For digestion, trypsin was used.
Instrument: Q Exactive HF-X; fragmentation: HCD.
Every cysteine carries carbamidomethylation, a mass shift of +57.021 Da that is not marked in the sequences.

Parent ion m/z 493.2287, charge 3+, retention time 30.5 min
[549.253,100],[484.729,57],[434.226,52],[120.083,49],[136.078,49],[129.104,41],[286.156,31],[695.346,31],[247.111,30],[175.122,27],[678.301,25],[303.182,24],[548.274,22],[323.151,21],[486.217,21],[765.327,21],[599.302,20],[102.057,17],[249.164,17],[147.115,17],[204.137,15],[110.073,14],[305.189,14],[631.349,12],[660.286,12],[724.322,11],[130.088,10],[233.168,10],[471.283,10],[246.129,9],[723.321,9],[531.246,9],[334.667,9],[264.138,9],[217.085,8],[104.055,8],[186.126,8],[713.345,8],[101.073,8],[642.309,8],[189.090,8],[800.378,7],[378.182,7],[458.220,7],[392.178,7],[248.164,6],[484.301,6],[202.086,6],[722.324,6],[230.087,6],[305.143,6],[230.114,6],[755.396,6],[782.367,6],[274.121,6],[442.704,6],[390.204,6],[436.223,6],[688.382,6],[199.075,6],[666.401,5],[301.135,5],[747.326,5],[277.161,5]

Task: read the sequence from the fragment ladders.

In neutral form, the 3+ precursor at m/z 493.2287 has a mass of 1476.664 Da.

y ladder (C-terminus first), start = water + proton (19.018):
y1 175.122: +156.104 = R
y2 303.182: +128.060 = Q
y3 434.226: +131.044 = M
y4 549.253: +115.027 = D
y5 678.301: +129.048 = E
y6 765.327: +87.026 = S
Last y ion to whole peptide (MH+): 712.34 = a gap that this step does not resolve

b ions: N-terminus first, starting mass one proton (1.007):
b? 323.151: +322.144 = a gap that this step does not resolve
b? 486.217: +163.066 = Y
b? 599.302: +113.085 = L/I
b? 713.345: +114.043 = N
b? 800.378: +87.033 = S

What the steps support is [322.144 Da]YLNSEDMQR; they leave the rest open. Each L may be isoleucine.

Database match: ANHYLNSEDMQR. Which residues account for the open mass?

Gap 322.144 -> ANH (322.139)
Whole peptide: calculated 1476.642 Da, measured 1476.664.

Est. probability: 99%
Peak annotations: 101.073 -> Imm-Q, 102.057 -> Imm-E, 104.055 -> Imm-M, 110.073 -> Imm-H, 136.078 -> Imm-Y, 175.122 -> y1, 189.090 -> internal SE-CO, 199.075 -> internal SE-H2O, 202.086 -> internal NS, 217.085 -> internal SE, 249.164 -> internal YL-CO, 277.161 -> internal YL, 286.156 -> y2-NH3, 301.135 -> internal HY, 303.182 -> y2, 305.143 -> b3-H2O, 323.151 -> b3, 392.178 -> b7-NH3^2, 434.226 -> y3, 458.220 -> a4, 486.217 -> b4, 531.246 -> y4-H2O, 549.253 -> y4, 599.302 -> b5, 660.286 -> y5-H2O, 678.301 -> y5, 713.345 -> b6, 747.326 -> y6-H2O, 765.327 -> y6, 782.367 -> b7-H2O, 800.378 -> b7